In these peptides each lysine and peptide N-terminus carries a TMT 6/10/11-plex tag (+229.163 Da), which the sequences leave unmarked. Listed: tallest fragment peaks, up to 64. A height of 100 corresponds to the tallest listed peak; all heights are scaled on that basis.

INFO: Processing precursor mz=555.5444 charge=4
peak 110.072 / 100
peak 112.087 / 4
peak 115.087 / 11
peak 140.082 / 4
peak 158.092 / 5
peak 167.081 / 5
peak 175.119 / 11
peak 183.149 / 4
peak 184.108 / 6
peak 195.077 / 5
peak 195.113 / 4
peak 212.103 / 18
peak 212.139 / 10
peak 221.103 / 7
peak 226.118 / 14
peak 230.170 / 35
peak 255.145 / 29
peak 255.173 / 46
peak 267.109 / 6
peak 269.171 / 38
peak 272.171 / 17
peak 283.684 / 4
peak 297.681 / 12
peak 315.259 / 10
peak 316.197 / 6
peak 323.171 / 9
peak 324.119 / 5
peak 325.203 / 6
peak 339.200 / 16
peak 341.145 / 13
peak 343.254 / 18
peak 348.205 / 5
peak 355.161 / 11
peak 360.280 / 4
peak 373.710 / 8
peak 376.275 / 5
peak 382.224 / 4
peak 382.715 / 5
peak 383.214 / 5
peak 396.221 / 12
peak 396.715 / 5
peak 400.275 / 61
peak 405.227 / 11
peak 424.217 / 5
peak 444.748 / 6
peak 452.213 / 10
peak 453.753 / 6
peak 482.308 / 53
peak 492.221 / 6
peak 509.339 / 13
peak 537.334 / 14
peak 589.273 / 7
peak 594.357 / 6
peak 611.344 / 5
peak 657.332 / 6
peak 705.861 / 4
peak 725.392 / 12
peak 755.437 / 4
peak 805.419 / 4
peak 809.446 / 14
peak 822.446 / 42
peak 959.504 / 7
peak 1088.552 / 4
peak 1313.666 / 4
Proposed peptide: LGHGTNPPQEHPNEPLPR (99%)
Elemental formula: C94[13C]4H152N29[15N]O29
Precursor error: +1.8 ppm
Explained intensity: 81%
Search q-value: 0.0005
From protein: Uncharacterized protein (KIW84_056032, A0A9D4X1Z9)
Position in protein: 39-56
Species: Pisum sativum
Measured neutral mass: 2218.148 Da
Fragment ions:
peak 110.072 / 100 = immonium H
peak 112.087 / 4 = immonium R-NH3
peak 115.087 / 11 = n/a
peak 140.082 / 4 = n/a
peak 158.092 / 5 = y1-NH3
peak 167.081 / 5 = n/a
peak 175.119 / 11 = y1
peak 183.149 / 4 = n/a
peak 184.108 / 6 = internal-NP-CO
peak 195.077 / 5 = n/a
peak 195.113 / 4 = internal-PP
peak 212.103 / 18 = internal-NP
peak 212.139 / 10 = n/a
peak 221.103 / 7 = n/a
peak 226.118 / 14 = internal-PQ
peak 230.170 / 35 = tag ion
peak 255.145 / 29 = y2-NH3
peak 255.173 / 46 = n/a
peak 267.109 / 6 = internal-EH
peak 269.171 / 38 = b3^2
peak 272.171 / 17 = y2
peak 283.684 / 4 = n/a
peak 297.681 / 12 = b4^2
peak 315.259 / 10 = a1
peak 316.197 / 6 = n/a
peak 323.171 / 9 = internal-PPQ
peak 324.119 / 5 = n/a
peak 325.203 / 6 = n/a
peak 339.200 / 16 = b5-H2O^2
peak 341.145 / 13 = internal-PNE
peak 343.254 / 18 = b1
peak 348.205 / 5 = b5^2
peak 355.161 / 11 = internal-PQE
peak 360.280 / 4 = n/a
peak 373.710 / 8 = n/a
peak 376.275 / 5 = n/a
peak 382.224 / 4 = n/a
peak 382.715 / 5 = n/a
peak 383.214 / 5 = n/a
peak 396.221 / 12 = b6-H2O^2
peak 396.715 / 5 = b6-NH3^2
peak 400.275 / 61 = b2
peak 405.227 / 11 = b6^2
peak 424.217 / 5 = n/a
peak 444.748 / 6 = b7-H2O^2
peak 452.213 / 10 = internal-PPQE
peak 453.753 / 6 = b7^2
peak 482.308 / 53 = y4
peak 492.221 / 6 = internal-PQEH
peak 509.339 / 13 = a3
peak 537.334 / 14 = b3
peak 589.273 / 7 = internal-PPQEH
peak 594.357 / 6 = b4
peak 611.344 / 5 = n/a
peak 657.332 / 6 = y11^2
peak 705.861 / 4 = y12^2
peak 725.392 / 12 = y6
peak 755.437 / 4 = n/a
peak 805.419 / 4 = y7-NH3
peak 809.446 / 14 = b6
peak 822.446 / 42 = y7
peak 959.504 / 7 = y8
peak 1088.552 / 4 = y9
peak 1313.666 / 4 = y11

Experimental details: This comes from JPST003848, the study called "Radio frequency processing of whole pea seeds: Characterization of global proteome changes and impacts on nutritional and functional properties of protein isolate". Organism(s): Lathyrus oleraceus subsp. oleraceus. Conditions of this sample: material: seed protein isolate. Digested with trypsin. Note that the data were acquired on Q Exactive with HCD fragmentation.